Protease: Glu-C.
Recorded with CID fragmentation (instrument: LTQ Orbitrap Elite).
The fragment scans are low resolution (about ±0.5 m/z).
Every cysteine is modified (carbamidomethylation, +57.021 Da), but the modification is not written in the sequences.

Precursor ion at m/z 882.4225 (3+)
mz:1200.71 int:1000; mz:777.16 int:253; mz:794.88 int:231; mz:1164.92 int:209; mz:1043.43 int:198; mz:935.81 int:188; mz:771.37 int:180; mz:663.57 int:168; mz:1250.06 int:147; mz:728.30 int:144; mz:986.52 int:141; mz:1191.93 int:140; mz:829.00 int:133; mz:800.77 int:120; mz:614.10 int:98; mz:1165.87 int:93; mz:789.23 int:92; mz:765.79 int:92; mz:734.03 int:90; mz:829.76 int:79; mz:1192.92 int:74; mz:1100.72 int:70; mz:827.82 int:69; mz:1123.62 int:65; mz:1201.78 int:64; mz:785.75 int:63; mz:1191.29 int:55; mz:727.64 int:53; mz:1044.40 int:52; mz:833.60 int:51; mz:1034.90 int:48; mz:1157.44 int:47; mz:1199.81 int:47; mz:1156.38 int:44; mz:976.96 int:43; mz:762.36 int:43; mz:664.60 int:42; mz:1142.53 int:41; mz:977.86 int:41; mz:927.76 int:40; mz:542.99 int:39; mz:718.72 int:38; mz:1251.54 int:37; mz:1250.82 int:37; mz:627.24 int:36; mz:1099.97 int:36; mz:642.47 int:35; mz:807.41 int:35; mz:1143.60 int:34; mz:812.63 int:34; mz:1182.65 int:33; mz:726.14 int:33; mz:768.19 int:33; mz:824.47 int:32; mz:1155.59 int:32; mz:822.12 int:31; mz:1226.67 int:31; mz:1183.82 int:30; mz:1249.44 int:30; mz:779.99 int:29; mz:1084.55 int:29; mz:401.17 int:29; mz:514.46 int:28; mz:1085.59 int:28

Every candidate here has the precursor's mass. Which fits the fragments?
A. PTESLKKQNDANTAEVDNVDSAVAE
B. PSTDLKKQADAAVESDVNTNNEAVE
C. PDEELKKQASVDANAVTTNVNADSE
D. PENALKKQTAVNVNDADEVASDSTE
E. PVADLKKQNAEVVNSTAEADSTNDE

Candidate B: PSTDLKKQADAAVESDVNTNNEAVE. Match counts for b and y ions: 4 for A, 19 for B, 1 for C, 2 for D and 3 for E.

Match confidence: 99%
Marked peaks:
m/z 401.17: b4
m/z 642.47: b6
m/z 1084.55: b10
m/z 1155.59: b11
m/z 1226.67: b12
m/z 614.10: b12++
m/z 663.57: b13++
m/z 771.37: b15++
m/z 829.00: b16++
m/z 935.81: b18++
m/z 1043.43: b20++
m/z 734.03: b21+++
m/z 1164.92: b22++
m/z 800.77: b23+++
m/z 1250.06: b24++